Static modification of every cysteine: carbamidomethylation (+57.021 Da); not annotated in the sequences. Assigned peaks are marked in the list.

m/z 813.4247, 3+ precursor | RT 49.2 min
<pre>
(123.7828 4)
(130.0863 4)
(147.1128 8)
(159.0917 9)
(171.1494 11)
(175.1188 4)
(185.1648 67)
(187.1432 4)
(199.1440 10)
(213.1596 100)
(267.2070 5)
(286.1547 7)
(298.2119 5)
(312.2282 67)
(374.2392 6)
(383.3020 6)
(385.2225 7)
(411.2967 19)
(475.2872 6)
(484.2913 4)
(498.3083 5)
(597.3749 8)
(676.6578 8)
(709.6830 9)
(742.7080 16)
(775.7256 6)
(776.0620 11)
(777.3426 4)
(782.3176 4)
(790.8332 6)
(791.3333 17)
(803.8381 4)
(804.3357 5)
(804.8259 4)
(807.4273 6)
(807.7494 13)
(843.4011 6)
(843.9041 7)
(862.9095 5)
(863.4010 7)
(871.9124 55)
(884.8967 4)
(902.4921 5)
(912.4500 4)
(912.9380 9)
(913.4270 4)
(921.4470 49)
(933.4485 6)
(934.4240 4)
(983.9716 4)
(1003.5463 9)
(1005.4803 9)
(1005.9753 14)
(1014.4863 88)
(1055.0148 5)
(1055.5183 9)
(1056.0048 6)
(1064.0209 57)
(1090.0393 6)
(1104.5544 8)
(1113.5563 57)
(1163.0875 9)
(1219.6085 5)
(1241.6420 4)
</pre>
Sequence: not identified

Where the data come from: The sample was obtained from Homo sapiens. The digestion used trypsin. Method used for fragmentation: HCD.